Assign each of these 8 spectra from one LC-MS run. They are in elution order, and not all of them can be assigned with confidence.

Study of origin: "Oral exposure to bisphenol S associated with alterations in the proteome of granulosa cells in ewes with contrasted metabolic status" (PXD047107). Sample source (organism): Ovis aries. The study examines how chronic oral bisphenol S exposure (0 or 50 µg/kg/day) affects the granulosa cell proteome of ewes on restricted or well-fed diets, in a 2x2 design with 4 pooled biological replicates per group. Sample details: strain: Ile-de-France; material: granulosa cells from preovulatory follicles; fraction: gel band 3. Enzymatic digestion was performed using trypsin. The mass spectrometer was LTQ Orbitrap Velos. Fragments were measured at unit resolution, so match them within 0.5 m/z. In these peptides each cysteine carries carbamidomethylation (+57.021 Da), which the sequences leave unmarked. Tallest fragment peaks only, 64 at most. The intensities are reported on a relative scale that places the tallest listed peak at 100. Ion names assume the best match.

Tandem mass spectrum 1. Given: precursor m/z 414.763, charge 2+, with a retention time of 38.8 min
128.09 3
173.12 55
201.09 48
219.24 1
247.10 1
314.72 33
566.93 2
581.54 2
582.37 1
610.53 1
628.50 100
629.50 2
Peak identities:
- 628.50: y6
- 314.72: y6++
- 201.09: b2 +SL
- 173.12: a2
- 629.50: y6 isotope
Peptide call: SLPTALVK (possible)

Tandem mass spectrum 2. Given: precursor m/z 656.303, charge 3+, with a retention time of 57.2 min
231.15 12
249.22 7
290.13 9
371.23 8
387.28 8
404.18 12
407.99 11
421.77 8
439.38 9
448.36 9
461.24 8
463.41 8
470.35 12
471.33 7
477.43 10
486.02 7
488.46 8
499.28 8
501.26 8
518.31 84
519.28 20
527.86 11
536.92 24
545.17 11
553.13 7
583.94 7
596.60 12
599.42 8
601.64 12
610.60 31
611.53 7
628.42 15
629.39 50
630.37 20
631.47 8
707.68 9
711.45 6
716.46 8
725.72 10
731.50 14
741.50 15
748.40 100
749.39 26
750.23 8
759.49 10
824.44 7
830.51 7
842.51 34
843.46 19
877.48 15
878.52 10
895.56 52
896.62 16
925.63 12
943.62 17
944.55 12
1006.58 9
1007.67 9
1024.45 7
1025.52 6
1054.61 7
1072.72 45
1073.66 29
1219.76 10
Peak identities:
- 290.13: y2 +DR
- 404.18: y3 +N
- 518.31: y4 +N
- 748.40: y6 +TE
- 895.56: y7 +F
- 448.36: y7++
- 1024.45: y8 +E
- 499.28: b4
- 842.51: b7 +FPV
- 421.77: b7++
- 943.62: b8 +T
- 1072.72: b9 +E
- 536.92: b9++
- 1219.76: b10 +F
- 610.60: b10++
- 725.72: b12++ +TE
- 387.28: y3-NH3
- 501.26: y4-NH3
- 877.48: y7-H2O
- 628.42: b5-H2O
- 824.44: b7-H2O
- 463.41: b8-H2O++
- 1054.61: b9-H2O
- 527.86: b9-H2O++
- 601.64: b10-H2O++
- 716.46: b12-H2O++
- 830.51: b14-H2O++
- 629.39: y5-H2O or b5-NH3
- 519.28: y4 isotope
- 749.39: y6 isotope
- 843.46: b7 isotope
- 878.52: y7-H2O isotope
- 896.62: y7 isotope
- 944.55: b8 isotope
- 1073.66: b9 isotope
Peptide call: TPYHFPVTEFTENNDR (confident)

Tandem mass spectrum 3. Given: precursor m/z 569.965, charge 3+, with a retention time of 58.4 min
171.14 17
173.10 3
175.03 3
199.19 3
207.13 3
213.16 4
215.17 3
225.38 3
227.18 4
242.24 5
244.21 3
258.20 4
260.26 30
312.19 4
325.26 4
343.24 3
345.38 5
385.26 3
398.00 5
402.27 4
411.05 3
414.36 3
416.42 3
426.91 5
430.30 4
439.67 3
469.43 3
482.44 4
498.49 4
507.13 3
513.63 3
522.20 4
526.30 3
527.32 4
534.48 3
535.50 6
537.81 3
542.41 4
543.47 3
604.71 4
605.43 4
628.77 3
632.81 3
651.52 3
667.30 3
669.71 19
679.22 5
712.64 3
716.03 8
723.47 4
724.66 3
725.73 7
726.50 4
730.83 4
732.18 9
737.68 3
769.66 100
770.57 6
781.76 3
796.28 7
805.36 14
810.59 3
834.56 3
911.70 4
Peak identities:
- 260.26: y2 +LK
- 669.71: y11++
- 769.66: y13++ +SL
- 805.36: y14++ +A
- 171.14: b2 +VA
- 258.20: b3 +S
Peptide call: VASLEDLEGYKQDLK (confident)

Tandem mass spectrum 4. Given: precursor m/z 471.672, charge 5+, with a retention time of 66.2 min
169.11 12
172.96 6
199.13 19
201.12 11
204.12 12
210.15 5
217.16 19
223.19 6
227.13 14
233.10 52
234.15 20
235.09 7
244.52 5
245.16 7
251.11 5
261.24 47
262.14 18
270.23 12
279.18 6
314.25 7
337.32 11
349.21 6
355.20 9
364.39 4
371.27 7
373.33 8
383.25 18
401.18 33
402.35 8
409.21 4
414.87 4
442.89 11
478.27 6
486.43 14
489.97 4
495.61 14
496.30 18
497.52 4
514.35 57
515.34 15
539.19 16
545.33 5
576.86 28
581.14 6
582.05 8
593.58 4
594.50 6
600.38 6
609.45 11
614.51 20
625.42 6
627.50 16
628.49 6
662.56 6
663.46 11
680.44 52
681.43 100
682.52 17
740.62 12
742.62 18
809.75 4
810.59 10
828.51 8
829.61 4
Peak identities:
- 545.33: y4
- 442.89: y7++ +PLE
- 625.42: y10++ +HVE
- 742.62: y12++ +PH
- 495.61: y12+++
- 539.19: y13+++ +M
- 576.86: y14+++ +I
- 614.51: y15+++ +I
- 201.12: b2 +LS
- 401.18: b4 +SL
- 514.35: b5 +I
- 627.50: b6 +I
- 740.62: b7 +I
- 371.27: y3-H2O
- 270.23: b3-H2O
- 383.25: b4-H2O
- 496.30: b5-H2O
- 609.45: b6-H2O
- 373.33: a4
- 402.35: b4 isotope
- 515.34: b5 isotope
- 628.49: b6 isotope
Peptide call: LSSLIIIMPHHVEPLERLEK (confident)

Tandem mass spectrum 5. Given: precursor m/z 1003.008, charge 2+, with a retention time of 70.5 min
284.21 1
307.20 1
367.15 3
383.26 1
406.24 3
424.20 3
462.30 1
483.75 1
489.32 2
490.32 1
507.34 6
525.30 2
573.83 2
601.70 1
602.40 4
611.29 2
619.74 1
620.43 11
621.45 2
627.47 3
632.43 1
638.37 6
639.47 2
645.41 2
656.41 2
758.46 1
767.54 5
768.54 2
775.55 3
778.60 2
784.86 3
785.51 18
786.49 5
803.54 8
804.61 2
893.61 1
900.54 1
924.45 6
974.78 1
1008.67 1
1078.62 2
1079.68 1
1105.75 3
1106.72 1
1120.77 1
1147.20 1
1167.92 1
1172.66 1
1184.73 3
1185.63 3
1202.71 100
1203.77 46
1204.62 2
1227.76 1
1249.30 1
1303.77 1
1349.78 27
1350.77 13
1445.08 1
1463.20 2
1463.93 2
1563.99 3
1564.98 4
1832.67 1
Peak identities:
- 1105.75: y10
- 1202.71: y11 +P
- 1349.78: y12 +F
- 1563.99: y14 +TL
- 803.54: b8
- 900.54: b9 +P
- 1184.73: y11-H2O
- 424.20: b5-H2O
- 638.37: b7-H2O
- 785.51: b8-H2O
- 775.55: a8
- 804.61: b8 isotope
- 1106.72: y10 isotope
- 1203.77: y11 isotope
- 1350.77: y12 isotope
- 1564.98: y14 isotope
Peptide call: SAPSVTLFPPSTEELSTNK (probable)

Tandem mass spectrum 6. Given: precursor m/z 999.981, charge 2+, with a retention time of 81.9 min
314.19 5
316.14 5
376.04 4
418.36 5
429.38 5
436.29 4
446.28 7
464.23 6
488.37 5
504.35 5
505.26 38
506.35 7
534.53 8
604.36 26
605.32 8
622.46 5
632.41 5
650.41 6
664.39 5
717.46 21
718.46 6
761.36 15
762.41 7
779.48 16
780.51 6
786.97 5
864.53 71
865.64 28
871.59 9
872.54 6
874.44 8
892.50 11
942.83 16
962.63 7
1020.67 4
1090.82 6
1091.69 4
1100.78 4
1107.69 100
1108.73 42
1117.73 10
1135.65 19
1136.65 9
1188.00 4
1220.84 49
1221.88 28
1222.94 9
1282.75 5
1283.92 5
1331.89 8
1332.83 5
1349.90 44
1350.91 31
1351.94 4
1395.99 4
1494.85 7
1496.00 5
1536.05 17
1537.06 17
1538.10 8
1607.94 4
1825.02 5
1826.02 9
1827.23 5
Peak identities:
- 418.36: y3 +QDR
- 505.26: y4 +S
- 604.36: y5 +V
- 717.46: y6 +L
- 864.53: y7 +F
- 1107.69: y9 +KD
- 1220.84: y10 +I
- 1349.90: y11 +E
- 1536.05: y12 +W
- 942.83: y16++
- 464.23: b5
- 650.41: b6 +W
- 779.48: b7 +E
- 892.50: b8 +I
- 1020.67: b9 +K
- 1135.65: b10 +D
- 1282.75: b11 +F
- 1395.99: b12 +L
- 1494.85: b13 +V
- 1825.02: b16 +SQD
- 488.37: y4-NH3
- 962.63: y8-NH3
- 1331.89: y11-H2O
- 446.28: b5-H2O
- 632.41: b6-H2O
- 761.36: b7-H2O
- 874.44: b8-H2O
- 1117.73: b10-H2O
- 436.29: a5
- 622.46: a6
- 506.35: y4 isotope
- 605.32: y5 isotope
- 718.46: y6 isotope
- 762.41: b7-H2O isotope
- 780.51: b7 isotope
- 865.64: y7 isotope
- 1108.73: y9 isotope
- 1136.65: b10 isotope
- 1221.88: y10 isotope
- 1350.91: y11 isotope
- 1496.00: b13 isotope
- 1537.06: y12 isotope
Peptide call: DGGYAWEIKDFLVSQDR (confident)

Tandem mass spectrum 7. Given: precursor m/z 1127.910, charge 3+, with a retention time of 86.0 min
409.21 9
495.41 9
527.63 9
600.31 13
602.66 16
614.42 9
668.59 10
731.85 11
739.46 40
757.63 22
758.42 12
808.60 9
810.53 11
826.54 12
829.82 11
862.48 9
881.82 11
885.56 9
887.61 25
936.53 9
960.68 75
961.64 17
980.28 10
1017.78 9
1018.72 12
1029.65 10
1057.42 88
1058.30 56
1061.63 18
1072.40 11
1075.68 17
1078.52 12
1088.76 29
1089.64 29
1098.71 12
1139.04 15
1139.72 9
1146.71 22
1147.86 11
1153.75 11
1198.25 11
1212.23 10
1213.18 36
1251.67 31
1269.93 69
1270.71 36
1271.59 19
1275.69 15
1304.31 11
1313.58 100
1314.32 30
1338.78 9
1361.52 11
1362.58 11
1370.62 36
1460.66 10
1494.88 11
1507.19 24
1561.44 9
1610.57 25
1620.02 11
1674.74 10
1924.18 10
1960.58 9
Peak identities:
- 960.68: y9
- 1075.68: y10 +D
- 1146.71: y11 +A
- 936.53: y17++
- 980.28: y18++ +S
- 1057.42: y20++ +PG
- 1139.04: y21++ +Y
- 808.60: y22+++ +F
- 1269.93: y23++ +D
- 1313.58: y24++ +S
- 757.63: b7
- 862.48: b16++
- 885.56: y8-H2O
- 1304.31: y24-H2O++
- 826.54: b8-H2O
- 1088.76: b10-H2O
- 1251.67: b11-H2O
- 1147.86: y11 isotope
Peptide call: ATVVCLISDFYPGSVNVVWKADGSTINQNVK (probable)

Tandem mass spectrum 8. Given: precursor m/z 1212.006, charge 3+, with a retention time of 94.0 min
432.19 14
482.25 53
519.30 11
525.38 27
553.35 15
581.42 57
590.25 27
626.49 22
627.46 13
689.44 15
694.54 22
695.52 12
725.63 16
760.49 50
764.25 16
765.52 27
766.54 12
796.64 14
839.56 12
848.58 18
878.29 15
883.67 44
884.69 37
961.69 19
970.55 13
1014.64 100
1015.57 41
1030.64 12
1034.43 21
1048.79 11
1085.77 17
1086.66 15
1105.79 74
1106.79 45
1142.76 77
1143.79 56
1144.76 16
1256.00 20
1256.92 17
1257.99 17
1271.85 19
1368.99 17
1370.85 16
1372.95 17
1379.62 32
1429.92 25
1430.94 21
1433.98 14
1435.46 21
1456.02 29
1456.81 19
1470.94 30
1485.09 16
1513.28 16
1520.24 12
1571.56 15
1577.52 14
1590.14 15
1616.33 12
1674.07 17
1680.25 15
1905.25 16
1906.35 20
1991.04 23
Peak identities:
- 525.38: y5
- 626.49: y6 +T
- 725.63: y7 +V
- 796.64: y8 +A
- 883.67: y9 +S
- 1014.64: y10 +M
- 1142.76: y11 +K
- 1368.99: y13 +LI
- 1456.02: y14 +S
- 1435.46: y26++
- 1470.94: y27++ +A
- 482.25: b4
- 581.42: b5 +V
- 694.54: b6 +I
- 765.52: b7 +A
- 1105.79: b10 +INL
- 1674.07: b15
- 695.52: b6 isotope
- 766.54: b7 isotope
- 1015.57: y10 isotope
- 1106.79: b10 isotope
- 1143.79: y11 isotope
Peptide call: (pyro)-QLEQVIAINLLPSRDTQYLSLIKMSAVTGPVPR (confident)